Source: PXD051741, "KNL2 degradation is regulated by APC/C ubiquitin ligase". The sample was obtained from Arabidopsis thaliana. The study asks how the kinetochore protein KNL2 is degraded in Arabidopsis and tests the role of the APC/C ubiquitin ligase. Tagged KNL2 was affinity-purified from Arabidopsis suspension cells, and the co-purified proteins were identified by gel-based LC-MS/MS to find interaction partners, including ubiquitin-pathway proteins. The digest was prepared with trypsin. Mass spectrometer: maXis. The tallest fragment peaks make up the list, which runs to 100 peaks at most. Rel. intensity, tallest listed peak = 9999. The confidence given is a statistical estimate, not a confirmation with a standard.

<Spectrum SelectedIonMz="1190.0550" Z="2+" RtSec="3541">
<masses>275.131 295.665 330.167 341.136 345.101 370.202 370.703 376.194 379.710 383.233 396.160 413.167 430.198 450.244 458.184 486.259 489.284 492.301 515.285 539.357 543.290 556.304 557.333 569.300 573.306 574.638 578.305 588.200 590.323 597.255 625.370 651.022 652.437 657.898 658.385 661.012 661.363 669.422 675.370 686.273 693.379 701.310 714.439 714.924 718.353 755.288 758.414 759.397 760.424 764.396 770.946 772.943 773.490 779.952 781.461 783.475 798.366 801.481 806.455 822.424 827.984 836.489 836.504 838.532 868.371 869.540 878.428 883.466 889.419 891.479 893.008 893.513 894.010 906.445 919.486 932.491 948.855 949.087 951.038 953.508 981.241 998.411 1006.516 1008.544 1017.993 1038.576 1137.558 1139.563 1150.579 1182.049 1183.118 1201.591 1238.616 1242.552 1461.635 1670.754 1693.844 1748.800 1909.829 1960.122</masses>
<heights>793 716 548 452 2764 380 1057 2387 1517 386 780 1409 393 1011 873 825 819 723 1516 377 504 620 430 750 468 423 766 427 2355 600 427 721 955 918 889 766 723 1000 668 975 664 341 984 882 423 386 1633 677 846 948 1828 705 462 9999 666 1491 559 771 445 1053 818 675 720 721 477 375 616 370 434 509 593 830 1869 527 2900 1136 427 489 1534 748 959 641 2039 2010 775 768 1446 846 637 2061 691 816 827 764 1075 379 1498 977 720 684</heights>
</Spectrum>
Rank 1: DDNNQVSLEQVMSPIMQQFR [90%]
Calculated monoisotopic mass: 2378.0995 Da
Precursor error: -1.7 ppm
Intensity explained: 18%
Cleavages seen: 9 of 19
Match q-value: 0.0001
Observed mass: 2378.095 Da
Stretches of unproven order: D1-N3, N4-V6, S7-V11, Q18-R20
Ions assigned: y3 (450.244); y4 (578.305); y6 (822.424); y7 (919.486); y8 (1006.516); y9 (1137.558); y14 (1693.844); y17^2 (1017.993); b3 (345.101); b6 (686.273); b11 (1242.552); b15 (1670.754); b7-H2O (755.288); b8-H2O (868.371); b9-NH3 (998.411)